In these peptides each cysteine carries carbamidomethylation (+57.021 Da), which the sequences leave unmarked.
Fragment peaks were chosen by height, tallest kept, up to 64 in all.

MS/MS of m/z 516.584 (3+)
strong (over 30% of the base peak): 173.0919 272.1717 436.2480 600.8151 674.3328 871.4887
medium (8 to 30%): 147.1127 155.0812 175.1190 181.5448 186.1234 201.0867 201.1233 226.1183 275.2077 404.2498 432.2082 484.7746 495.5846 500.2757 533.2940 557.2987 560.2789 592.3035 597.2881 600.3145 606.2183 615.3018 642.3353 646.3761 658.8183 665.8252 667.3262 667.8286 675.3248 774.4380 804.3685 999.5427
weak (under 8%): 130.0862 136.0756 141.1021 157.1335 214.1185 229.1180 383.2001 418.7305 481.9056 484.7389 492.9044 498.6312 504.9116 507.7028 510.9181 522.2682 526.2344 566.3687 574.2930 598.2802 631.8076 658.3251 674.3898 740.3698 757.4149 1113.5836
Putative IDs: {"AEM(ox)SNGAPQELEKK": "confident"}
Formula: C63H106N18O25S
Share of listed intensity explained: 57%
Bond coverage: 12 of 13
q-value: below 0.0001
Neutral mass: 1546.730 Da
Interpreted peaks: 130.0862 [y1-NH3] | 147.1127 [y1] | 173.0919 [a2] | 201.0867 [b2] | 226.1183 [internal PQ] | 275.2077 [y2] | 404.2498 [y3] | 436.2480 [y7++] | 492.9044 [y13+++] | 500.2757 [y9++] | 557.2987 [y10++] | 592.3035 [y11-NH3++] | 597.2881 [internal PQELE] | 600.8151 [y11++] | 606.2183 [b6] | 642.3353 [y12-CH4SO++] | 646.3761 [y5] | 665.8252 [y12-NH3++] | 674.3328 [y12++] | 757.4149 [y6-NH3] | 774.4380 [y6] | 871.4887 [y7] | 999.5427 [y9] | 1113.5836 [y10]

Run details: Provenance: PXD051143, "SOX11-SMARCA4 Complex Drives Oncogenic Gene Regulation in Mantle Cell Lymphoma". The specimen is from Homo sapiens. Experimental condition: strain: JVM2; material: nuclear protein extract; genotype: BioID2 only (control); treatment: doxycycline 0.1 ug/mL and biotin 50 uM; time: 24 h; extract: streptavidin pull-down of biotinylated proteins. For digestion, trypsin was used. Acquisition: HCD on Orbitrap Fusion Lumos.